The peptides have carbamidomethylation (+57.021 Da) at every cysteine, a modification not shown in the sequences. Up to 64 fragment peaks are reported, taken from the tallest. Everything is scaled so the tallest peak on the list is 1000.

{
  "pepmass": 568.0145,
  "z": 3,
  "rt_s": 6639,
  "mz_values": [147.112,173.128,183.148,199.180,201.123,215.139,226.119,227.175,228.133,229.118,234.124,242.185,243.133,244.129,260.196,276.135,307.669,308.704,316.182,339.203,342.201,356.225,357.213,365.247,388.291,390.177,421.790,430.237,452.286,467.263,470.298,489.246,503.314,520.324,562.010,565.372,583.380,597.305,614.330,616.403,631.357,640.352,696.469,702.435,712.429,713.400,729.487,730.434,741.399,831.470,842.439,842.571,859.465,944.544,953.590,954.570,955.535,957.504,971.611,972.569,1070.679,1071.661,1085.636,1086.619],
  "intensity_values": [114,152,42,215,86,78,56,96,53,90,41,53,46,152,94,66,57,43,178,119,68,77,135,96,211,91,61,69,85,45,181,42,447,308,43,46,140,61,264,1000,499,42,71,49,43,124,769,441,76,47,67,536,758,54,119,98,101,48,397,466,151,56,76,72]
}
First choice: KLNFQVELLLDKLK with an M+1 precursor [0.90]
Modifications: none | Molecular formula: C80H137N19O21 | Calculated monoisotopic mass: 1700.0236 Da | Share of listed intensity explained: 81% | Bonds covered: 11 of 13 | Neutral mass: 1701.022 Da (M+1 peak)
Annotation: 147.11 y1 | 199.18 internal-LL-CO | 201.12 internal-VE-CO | 215.14 internal-EL-CO | 227.18 internal-LL | 228.13 internal-LN | 229.12 internal-VE | 242.19 b2 | 243.13 internal-EL | 244.13 internal-DK | 260.20 y2 | 276.14 internal-FQ | 307.67 b5-NH3^2+ | 308.70 y5^2+ | 316.18 b5^2+ | 339.20 b3-NH3 | 342.20 internal-VEL | 356.23 b3 | 357.21 internal-LDK | 365.25 y6^2+ | 388.29 y3 | 390.18 internal-NFQ | 421.79 y7^2+ | 430.24 b7^2+ | 470.30 internal-LLDK | 489.25 internal-NFQV | 503.31 y4 | 562.01 precursor-NH3^3+ | 614.33 b5-NH3 | 616.40 y5 | 631.36 b5 | 712.43 b12-H2O^2+ | 713.40 b6-NH3 | 729.49 y6 | 730.43 b6 | 831.47 a7 | 842.44 b7-NH3 | 842.57 y7 | 859.47 b7 | 953.59 y8-H2O | 955.54 b8-NH3 | 971.61 y8 | 1070.68 y9 | 1085.64 b9

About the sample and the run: Species: Homo sapiens. Sample conditions: material: retinal pigment epithelium, organelle-enriched fraction; clinical group: no AMD (Minnesota Grading System stage 1). Protease used: trypsin. MS instrument: Orbitrap Fusion Lumos.